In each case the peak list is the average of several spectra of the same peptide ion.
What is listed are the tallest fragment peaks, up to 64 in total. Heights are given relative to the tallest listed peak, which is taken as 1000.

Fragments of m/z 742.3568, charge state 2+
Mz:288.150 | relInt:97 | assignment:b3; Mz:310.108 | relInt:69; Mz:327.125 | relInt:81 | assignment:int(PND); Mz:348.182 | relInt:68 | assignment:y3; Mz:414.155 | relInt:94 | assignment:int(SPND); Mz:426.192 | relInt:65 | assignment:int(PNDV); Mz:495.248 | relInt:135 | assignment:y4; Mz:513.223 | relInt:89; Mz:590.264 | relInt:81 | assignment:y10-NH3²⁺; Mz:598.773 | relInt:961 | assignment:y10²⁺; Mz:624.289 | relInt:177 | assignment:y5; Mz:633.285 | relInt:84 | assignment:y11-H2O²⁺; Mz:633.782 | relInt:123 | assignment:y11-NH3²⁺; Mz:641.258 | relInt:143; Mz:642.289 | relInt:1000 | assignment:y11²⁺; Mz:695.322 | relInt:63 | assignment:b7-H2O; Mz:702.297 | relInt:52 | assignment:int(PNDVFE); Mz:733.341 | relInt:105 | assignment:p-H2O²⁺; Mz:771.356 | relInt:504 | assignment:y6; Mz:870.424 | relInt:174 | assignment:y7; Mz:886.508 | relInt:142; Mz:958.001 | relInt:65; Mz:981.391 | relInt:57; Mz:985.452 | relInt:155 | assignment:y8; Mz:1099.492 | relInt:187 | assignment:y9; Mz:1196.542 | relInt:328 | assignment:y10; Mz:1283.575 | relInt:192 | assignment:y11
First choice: SISPNDVFEFNSK
Reliability: confident, 99%
Theoretical neutral mass: 1482.6991 Da
Explained intensity: 89%
Bond coverage: 9 of 12

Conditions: In terms of species, the sample is from Zea mays. MS/MS fragmentation: CID.